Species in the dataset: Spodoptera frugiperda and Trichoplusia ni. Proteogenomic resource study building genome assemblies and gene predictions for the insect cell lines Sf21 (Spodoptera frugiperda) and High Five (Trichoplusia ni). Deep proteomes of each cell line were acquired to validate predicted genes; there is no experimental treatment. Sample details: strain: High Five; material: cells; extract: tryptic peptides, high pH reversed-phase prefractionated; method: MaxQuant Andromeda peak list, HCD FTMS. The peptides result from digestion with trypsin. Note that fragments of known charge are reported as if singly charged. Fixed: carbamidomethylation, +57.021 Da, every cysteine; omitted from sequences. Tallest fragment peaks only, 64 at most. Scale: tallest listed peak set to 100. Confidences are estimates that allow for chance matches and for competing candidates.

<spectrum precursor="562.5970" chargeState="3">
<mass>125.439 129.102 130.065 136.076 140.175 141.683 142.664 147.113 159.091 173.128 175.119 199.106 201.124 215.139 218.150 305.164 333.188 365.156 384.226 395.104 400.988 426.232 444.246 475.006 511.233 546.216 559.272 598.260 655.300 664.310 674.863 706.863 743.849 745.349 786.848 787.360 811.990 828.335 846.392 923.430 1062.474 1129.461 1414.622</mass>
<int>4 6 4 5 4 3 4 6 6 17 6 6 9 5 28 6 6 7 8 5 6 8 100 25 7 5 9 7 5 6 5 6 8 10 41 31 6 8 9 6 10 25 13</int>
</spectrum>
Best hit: LSASHQSETWDPEAK (0.99)
Mods: none
Backbone bonds with an ion: 10 of 14
Precursor neutral mass: 1684.769 Da
Peptide ends: one end was not made by the enzyme
Explained peaks:
444.246 y4
786.848 y14²⁺
218.150 y2
173.128 a2
1414.622 y12
1062.474 y9
745.349 y6
201.124 b2
846.392 y7
559.272 y5
426.232 y4-H2O
147.113 y1
923.430 b9-H2O
159.091 immonium W
129.102 y1-H2O
655.300 y11-H2O²⁺